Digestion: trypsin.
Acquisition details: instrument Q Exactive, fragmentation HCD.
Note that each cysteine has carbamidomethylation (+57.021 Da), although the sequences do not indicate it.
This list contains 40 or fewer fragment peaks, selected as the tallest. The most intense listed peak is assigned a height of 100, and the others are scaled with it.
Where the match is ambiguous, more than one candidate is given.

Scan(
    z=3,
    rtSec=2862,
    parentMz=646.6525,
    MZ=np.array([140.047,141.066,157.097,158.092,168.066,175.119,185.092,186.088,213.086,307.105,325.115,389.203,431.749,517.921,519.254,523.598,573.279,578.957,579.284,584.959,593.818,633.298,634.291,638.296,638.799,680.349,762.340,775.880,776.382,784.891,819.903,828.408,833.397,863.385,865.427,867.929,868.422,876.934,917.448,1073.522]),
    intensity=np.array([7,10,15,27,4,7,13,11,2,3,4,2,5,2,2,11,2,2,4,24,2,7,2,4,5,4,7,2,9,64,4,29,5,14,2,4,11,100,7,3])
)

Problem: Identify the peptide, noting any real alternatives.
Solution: NAPSPNRQPLTENNTER [confident]

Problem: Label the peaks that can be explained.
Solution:
- 157.10: internal PS-28
- 158.09: a2
- 175.12: y1
- 185.09: internal PS
- 186.09: b2
- 519.25: y4
- 584.96: y15(3+)
- 633.30: y5
- 680.35: internal PSPNRQ
- 762.34: y6
- 775.88: y13-18(2+)
- 776.38: y13-17(2+)
- 784.89: y13(2+)
- 828.41: y14(2+)
- 863.39: y7
- 865.43: b8
- 867.93: y15-18(2+)
- 868.42: y15-17(2+)
- 876.93: y15(2+)
- 1073.52: y9